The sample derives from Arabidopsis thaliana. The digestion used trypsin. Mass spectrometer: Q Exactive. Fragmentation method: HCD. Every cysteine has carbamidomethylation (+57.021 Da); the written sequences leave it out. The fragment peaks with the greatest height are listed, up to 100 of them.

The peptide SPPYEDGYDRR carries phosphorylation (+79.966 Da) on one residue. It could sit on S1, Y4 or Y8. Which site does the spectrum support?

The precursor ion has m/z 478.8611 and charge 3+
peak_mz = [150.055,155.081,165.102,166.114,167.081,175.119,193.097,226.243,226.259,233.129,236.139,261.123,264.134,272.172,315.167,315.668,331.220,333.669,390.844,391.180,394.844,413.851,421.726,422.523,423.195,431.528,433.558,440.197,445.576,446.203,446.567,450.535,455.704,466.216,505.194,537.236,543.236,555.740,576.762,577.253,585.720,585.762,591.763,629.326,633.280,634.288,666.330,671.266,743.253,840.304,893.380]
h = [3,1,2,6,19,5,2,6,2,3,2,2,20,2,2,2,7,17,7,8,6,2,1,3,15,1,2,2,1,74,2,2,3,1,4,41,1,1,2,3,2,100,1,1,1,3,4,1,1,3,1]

The modified residue is S1: S(ph)PPYEDGYDRR. Ion evidence (y8²⁺ at 537.236, y9²⁺ at 585.762 and y10²⁺ at 634.288) fits S1, not Y4. The modification must be on S1, not on Y8, to fit y5²⁺ at 333.669, y8²⁺ at 537.236 and y9²⁺ at 585.762.

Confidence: almost certain, 99%
Interpreted peaks:
166.114: y2²⁺
167.081: b2-H3PO4
175.119: y1
233.129: int(PY-CO)
261.123: int(PY)
264.134: b3-H3PO4
331.220: y2
333.669: y5²⁺
390.844: y9³⁺
391.180: y6²⁺
423.195: y10³⁺
446.203: precursor-H3PO4³⁺
455.704: y7²⁺
505.194: int(PYED)
537.236: y8²⁺
576.762: y9-H2O²⁺
577.253: y9-NH3²⁺
585.762: y9²⁺
634.288: y10²⁺
666.330: y5
671.266: b6-H3PO4
893.380: y7-NH3